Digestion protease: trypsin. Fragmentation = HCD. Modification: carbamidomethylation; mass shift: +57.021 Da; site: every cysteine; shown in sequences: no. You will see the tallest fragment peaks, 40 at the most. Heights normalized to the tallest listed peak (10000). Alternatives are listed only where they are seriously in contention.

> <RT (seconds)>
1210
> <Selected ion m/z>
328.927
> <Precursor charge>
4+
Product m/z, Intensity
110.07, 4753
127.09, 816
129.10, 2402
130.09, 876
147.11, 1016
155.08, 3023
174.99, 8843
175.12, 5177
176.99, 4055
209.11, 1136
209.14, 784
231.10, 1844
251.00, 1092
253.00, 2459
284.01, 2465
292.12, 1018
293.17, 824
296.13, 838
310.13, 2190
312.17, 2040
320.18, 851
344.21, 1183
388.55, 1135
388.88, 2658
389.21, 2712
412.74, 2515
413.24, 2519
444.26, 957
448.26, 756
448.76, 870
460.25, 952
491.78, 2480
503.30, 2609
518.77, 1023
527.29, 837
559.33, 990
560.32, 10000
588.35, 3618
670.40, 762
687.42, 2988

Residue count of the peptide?
It contains 12 residues.

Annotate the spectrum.
ion	m/z
y1 +K	147.11
y5	588.35
y6 +V	687.42
y6++	344.21
y7++ +H	412.74
y8++ +A	448.26
y9++ +S	491.78
y10++ +A	527.29
y1-H2O	129.10
y1-NH3	130.09
y6-NH3	670.40
internal-SAH	296.13
immonium H	110.07
y7++ M+1	413.24

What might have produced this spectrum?
MQASAHVTRPSK
Assignment confidence: secure
Competing matches: none found

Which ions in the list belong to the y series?
y1, y5, y6, y7, y8, y9 and y10.

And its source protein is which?
Inactive glycosyltransferase 25 family member 3 (CERCAM, Q5T4B2), residues 301 to 312.

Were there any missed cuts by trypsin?
None present.

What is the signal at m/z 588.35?
It is y5 at m/z 588.35: the last 5 residues (TRPSK), charge 1+.